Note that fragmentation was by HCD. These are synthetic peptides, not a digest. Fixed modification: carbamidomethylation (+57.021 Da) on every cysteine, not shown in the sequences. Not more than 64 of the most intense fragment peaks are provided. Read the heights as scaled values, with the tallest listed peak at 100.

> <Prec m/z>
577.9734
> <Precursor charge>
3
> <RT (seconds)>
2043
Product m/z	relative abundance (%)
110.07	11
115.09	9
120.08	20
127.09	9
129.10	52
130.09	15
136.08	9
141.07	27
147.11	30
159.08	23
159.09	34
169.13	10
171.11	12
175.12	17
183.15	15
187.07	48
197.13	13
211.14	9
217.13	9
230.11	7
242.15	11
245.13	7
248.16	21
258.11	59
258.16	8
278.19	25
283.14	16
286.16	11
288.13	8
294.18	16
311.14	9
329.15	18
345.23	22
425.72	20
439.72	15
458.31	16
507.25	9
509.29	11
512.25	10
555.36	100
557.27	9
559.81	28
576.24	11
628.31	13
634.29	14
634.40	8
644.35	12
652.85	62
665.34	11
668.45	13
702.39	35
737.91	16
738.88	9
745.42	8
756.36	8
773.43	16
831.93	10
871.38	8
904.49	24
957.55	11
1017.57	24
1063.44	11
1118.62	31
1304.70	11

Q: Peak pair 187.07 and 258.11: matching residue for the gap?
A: Here the gap is 71.04, a match for alanine (A) with its residue mass of 71.04.

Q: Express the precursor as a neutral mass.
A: Subtract 1.00728 from the m/z and multiply the result by 3: 1730.898 Da.

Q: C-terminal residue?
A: K (lysine).

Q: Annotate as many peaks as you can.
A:
147.11 y1
248.16 y2
904.49 y8
1017.57 y9
509.29 y9^2
1118.62 y10
559.81 y10^2
1304.70 y11
652.85 y11^2
702.39 y12^2
737.91 y13^2
773.43 y14^2
187.07 b2
258.11 b3
329.15 b4
129.10 y1-H2O
130.09 y1-NH3
311.14 b4-H2O
159.08 a2
230.11 a3
171.11 int. AV
242.15 int. AAV
258.16 int. VW-CO
286.16 int. VW
288.13 int. WT
159.09 Imm-W

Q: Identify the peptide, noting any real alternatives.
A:
  ADAAVWTLSDRQGITK 99%

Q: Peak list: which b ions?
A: b2, b3 and b4.